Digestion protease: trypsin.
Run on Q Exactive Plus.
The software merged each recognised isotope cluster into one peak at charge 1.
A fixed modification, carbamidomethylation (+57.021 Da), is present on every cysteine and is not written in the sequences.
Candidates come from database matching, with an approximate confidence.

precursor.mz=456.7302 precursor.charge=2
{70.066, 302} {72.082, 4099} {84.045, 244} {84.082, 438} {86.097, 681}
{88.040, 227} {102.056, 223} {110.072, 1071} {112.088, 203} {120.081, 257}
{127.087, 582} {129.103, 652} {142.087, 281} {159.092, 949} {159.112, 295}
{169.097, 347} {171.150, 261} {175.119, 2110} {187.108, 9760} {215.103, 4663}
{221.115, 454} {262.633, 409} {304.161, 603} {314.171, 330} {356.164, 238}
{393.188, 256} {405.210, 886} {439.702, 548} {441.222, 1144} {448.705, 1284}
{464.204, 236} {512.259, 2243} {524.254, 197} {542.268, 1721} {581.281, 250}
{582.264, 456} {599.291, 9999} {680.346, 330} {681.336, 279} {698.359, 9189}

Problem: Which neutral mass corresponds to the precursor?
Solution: Neutral mass = 2 × (m/z − 1.00728) = 911.446 Da.

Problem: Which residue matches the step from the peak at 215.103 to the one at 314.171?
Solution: They sit 99.068 apart, and that matches valine (V) (residue mass 99.068).

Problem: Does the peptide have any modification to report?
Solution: No reportable modification.

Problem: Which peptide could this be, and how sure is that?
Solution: DVVSAHER, 99%

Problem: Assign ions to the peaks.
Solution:
imm V: 72.082
imm E-H2O: 84.045
a1+: 88.040
imm E: 102.056
imm H: 110.072
imm R-NH3: 112.088
y1+: 175.119
a2+: 187.108
b2+: 215.103
y2+: 304.161
b3+: 314.171
y3+: 441.222
y4+: 512.259
y5-H2O+: 581.281
y5-NH3+: 582.264
y5+: 599.291
y6-H2O+: 680.346
y6-NH3+: 681.336
y6+: 698.359

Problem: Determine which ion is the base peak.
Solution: What appears at m/z 599.291 is y5+, namely the last 5 residues (SAHER), charge 1+.

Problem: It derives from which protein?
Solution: Anaerobic ribonucleoside-triphosphate reductase (DM877_09170, A0A4Q2EAK3), residues 149 to 156; number of other genes with the same peptide: 7.